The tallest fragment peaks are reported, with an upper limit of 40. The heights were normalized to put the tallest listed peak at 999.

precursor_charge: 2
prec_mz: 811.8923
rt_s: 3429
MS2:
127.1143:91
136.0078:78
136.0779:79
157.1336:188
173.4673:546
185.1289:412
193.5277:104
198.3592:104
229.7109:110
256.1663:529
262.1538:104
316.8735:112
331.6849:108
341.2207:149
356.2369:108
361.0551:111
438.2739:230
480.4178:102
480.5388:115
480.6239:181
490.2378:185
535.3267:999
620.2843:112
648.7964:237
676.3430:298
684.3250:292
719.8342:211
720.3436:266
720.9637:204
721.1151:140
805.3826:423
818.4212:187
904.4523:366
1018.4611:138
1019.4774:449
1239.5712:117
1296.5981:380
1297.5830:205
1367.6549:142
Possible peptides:
  ALAAGGYDVEK[+58.0055]NNSR - medium
Neutral mass: 1621.770 Da
Labelled peaks:
136.0779  imm Y
157.1336  a2
185.1289  b2
256.1663  b3
262.1538  y2
490.2378  y4
620.2843  y10^2
648.7964  y11^2
676.3430  y5
719.8342  y13^2
805.3826  y6
904.4523  y7
1019.4774  y8
1239.5712  y10
1296.5981  y11

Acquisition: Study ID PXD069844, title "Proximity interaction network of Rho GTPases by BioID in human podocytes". Sample from Homo sapiens. Recorded for this sample: material: immortalized podocytes, streptavidin pulldown; treatment: BioID bait Cdc42; genotype: wild type. Enzyme: trypsin. Data were collected on Orbitrap Fusion.